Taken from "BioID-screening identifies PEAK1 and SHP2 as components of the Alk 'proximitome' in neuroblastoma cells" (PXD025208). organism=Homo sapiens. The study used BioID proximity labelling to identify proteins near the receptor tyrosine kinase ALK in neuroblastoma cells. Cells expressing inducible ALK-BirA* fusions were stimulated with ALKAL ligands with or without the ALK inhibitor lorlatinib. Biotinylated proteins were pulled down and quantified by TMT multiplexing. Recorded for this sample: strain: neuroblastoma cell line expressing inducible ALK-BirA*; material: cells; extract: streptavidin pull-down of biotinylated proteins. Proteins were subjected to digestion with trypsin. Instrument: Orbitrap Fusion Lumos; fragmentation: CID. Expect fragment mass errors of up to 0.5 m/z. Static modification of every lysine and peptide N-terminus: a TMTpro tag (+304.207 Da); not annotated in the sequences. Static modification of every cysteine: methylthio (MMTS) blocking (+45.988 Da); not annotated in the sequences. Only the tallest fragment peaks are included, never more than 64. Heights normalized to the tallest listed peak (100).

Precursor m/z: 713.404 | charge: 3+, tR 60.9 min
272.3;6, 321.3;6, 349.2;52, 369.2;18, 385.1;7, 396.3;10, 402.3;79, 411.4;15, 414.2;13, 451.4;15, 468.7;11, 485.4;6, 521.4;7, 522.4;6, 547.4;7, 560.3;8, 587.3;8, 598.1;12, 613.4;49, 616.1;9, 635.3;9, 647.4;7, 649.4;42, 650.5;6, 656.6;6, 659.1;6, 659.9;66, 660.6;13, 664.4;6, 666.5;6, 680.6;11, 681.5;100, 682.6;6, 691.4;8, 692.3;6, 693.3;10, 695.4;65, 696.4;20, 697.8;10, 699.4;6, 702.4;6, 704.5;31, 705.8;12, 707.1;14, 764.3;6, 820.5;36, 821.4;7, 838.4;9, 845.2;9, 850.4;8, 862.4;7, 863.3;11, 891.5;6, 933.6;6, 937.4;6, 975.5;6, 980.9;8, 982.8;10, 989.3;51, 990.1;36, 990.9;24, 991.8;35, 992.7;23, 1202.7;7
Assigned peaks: 451.4 [y1], 411.4 [y4 2+], 838.4 [y12 2+], 820.5 [b5], 891.5 [b6], 1202.7 [b9], 691.4 [y3-NH3], 707.1 [b11-H2O 2+], 821.4 [b5 13C]
Best candidate: ASLEDAPVDDLTRK (confidence 99%)
PTMs: only the fixed ones
Molecular formula: C80[13C]14H158N20[15N]4O31
Explained intensity: 10%
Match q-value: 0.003
Organism: Homo sapiens
Stretches of unproven order: A1-S2, L3-D5, P7-D9, L11-R13